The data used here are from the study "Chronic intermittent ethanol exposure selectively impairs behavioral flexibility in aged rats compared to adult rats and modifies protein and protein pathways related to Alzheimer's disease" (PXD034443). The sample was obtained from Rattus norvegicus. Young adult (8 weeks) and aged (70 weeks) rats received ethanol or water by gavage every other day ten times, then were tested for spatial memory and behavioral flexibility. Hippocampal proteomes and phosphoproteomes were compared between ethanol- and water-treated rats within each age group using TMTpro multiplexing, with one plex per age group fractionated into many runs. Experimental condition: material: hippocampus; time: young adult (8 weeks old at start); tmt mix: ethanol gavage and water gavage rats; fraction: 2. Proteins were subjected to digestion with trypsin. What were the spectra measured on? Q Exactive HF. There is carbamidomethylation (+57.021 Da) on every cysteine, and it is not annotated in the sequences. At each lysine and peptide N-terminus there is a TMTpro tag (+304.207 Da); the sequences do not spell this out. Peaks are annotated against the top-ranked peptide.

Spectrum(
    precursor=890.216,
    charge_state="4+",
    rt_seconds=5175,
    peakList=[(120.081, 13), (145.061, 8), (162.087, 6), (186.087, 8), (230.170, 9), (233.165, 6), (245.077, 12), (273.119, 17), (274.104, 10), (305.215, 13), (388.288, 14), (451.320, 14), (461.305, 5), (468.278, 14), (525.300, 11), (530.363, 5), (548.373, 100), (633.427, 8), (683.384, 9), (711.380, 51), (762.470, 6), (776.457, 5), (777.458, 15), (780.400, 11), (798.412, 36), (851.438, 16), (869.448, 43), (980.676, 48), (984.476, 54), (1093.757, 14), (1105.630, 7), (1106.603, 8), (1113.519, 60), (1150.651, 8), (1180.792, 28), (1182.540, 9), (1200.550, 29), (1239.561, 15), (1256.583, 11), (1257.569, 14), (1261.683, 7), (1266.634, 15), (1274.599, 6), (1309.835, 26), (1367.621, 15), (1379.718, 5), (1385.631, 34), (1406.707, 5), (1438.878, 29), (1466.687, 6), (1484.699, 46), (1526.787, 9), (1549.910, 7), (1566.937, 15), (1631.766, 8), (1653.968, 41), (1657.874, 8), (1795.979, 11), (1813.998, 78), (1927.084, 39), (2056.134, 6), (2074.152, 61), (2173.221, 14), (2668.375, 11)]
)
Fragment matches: 451.320 [y1 +K]; 548.373 [y2 +P]; 980.676 [y3 +K]; 1093.757 [y4 +I]; 1180.792 [y5 +S]; 1309.835 [y6 +E]; 1438.878 [y7 +E]; 1566.937 [y8 +Q]; 1653.968 [y9 +S]; 1813.998 [y10 +C]; 1927.084 [y11 +I]; 2074.152 [y12 +F]; 2173.221 [y13 +V]; 468.278 [b1 +Y]; 525.300 [b2 +G]; 711.380 [b3 +W]; 798.412 [b4 +S]; 869.448 [b5 +A]; 984.476 [b6 +D]; 1113.519 [b7 +E]; 1200.550 [b8 +S]; 1257.569 [b9 +G]; 1385.631 [b10 +Q]; 1484.699 [b11 +V]; 1631.766 [b12 +F]; 530.363 [y2-H2O]; 1549.910 [y8-NH3]; 1795.979 [y10-H2O]; 2056.134 [y12-H2O]; 780.400 [b4-H2O]; 851.438 [b5-H2O]; 1182.540 [b8-H2O]; 1239.561 [b9-H2O]; 1367.621 [b10-H2O]; 1466.687 [b11-H2O]; 683.384 [a3]; 145.061 [int SG]; 186.087 [int GQ]; 245.077 [int DE]; 273.119 [int SGQ]; 274.104 [int SAD]; 633.427 [int SIK]; 762.470 [int ESIK]; 120.081 [imm. F]; 305.215 [tag ion]
Call: YGWSADESGQVFICSQEESIKPK
Probability: 99%
Next best: n/a
Elemental formula: C140[13C]21H248N32[15N]6O49S; Calculated mass: 3556.8330 Da; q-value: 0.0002; Precursor neutral mass: 3556.835 Da; Order not shown by the fragments: none